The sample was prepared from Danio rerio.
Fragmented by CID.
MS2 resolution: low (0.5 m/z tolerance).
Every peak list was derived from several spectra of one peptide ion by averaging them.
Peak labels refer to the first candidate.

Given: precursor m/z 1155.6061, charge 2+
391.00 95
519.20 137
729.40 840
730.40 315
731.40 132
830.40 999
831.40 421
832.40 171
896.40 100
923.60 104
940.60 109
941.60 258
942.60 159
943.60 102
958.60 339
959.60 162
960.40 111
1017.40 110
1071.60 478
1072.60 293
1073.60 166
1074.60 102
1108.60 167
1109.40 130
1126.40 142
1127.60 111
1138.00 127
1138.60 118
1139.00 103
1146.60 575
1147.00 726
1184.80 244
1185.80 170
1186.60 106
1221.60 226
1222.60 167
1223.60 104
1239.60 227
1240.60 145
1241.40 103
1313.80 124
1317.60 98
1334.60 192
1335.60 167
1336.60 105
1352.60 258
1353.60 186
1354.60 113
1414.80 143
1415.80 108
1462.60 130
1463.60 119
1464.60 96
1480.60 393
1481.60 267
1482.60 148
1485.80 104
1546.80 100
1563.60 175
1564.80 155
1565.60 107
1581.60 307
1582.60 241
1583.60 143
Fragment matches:
391.00  y3
519.20  y4
729.40  y6
730.40  y6 13C
830.40  y7
831.40  y7 13C
896.40  b8
958.60  y8
959.60  y8 13C
1071.60  y9
1072.60  y9 13C
1108.60  b10-H2O
1126.40  b10
1127.60  b10 13C
1147.00  prec-H2O 2+
1184.80  y10
1185.80  y10 13C
1221.60  b11-H2O
1222.60  b11-H2O 13C
1239.60  b11
1240.60  b11 13C
1313.80  y11
1334.60  b12-H2O
1352.60  b12
1353.60  b12 13C
1414.80  y12
1415.80  y12 13C
1462.60  b13-H2O
1463.60  b13-H2O 13C
1480.60  b13
1481.60  b13 13C
1485.80  y13
1563.60  b14-H2O
1581.60  b14
1582.60  b14 13C
Proposed peptide: GSLQYEFATEILQTPIQLMK
Confidence in the match: 0.99
Mods: none
Formula: C105H168N24O32S
Monoisotopic mass: 2309.1977 Da
Residues the ladder does not order: G1-F7, P15-I16, L18-K20